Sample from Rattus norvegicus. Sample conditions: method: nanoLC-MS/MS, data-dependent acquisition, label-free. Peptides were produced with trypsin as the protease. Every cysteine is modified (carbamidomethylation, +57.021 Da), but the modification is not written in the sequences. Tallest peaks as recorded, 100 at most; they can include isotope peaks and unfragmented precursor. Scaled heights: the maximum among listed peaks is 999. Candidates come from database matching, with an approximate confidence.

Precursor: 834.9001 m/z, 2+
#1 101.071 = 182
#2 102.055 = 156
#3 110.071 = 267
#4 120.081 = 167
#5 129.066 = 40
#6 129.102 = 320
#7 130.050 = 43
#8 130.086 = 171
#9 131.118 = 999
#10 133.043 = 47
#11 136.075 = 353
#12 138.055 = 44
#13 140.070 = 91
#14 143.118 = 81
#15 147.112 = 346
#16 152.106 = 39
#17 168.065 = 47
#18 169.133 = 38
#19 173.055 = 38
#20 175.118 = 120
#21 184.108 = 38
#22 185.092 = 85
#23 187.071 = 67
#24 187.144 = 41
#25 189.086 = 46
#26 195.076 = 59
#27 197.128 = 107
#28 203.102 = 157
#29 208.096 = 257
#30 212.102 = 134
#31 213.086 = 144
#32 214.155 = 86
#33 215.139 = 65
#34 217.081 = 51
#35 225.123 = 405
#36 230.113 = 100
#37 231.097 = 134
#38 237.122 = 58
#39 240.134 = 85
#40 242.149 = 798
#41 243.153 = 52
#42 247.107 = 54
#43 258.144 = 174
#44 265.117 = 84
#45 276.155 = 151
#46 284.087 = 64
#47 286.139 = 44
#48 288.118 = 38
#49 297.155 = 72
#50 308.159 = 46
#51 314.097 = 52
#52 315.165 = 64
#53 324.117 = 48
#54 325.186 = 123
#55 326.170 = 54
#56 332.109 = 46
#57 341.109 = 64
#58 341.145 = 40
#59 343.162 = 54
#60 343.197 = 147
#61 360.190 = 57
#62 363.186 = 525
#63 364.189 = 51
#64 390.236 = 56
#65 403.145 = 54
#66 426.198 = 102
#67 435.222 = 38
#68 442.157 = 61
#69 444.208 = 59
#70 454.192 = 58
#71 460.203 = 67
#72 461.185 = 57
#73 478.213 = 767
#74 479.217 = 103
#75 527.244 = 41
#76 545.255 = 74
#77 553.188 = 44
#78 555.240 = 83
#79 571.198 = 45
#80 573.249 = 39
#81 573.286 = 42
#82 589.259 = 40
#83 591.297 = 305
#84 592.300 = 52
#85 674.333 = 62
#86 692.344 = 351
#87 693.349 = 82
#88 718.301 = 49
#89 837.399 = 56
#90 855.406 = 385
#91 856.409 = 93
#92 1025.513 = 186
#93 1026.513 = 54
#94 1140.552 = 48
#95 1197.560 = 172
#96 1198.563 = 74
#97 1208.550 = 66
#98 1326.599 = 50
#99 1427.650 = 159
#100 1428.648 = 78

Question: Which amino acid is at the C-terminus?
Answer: It is lysine (K).

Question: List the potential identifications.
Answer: LQTEGDGIYTLN[Deamidated]SEK
P(correct): 99%

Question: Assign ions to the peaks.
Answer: 101.071 immonium Q, 102.055 immonium E, 129.102 y1-H2O, 130.086 y1-NH3, 136.075 immonium Y, 147.112 y1, 173.055 internal GD, 187.071 internal EG, 187.144 internal TL-CO, 189.086 internal SE-CO, 197.128 internal TL-H2O, 203.102 internal TE-CO, 212.102 internal QT-H2O, 213.086 internal TE-H2O, 214.155 a2, 215.139 internal TL, 217.081 internal SE, 225.123 b2-NH3, 230.113 internal QT, 231.097 internal TE, 237.122 internal YT-CO, 242.149 b2, 243.153 b2 13C, 247.107 internal YT-H2O, 258.144 y2-H2O, 265.117 internal YT, 276.155 y2, 286.139 internal DGI, 288.118 internal TEG, 314.097 internal N[Deamidated]SE-H2O, 325.186 b3-H2O, 326.170 b3-NH3, 332.109 internal N[Deamidated]SE, 343.162 internal GDGI, 343.197 b3, 363.186 y3, 364.189 y3 13C, 403.145 internal TEGD, 435.222 internal GIYT, 460.203 y4-H2O, 461.185 y4-NH3, 478.213 y4, 479.217 y4 13C, 573.286 y5-H2O, 591.297 y5, 592.300 y5 13C, 674.333 y6-H2O, 692.344 y6, 693.349 y6 13C, 837.399 y7-H2O, 855.406 y7, 856.409 y7 13C, 1025.513 y9, 1026.513 y9 13C, 1197.560 y11, 1198.563 y11 13C, 1326.599 y12, 1427.650 y13, 1428.648 y13 13C

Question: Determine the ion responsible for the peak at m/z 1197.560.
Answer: mz=1197.560; ion=y11; description=the last 11 residues (GDGIYTLNSEK), charge 1+

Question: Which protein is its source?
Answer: Haptoglobin (Hp, P06866), residues 58 to 72.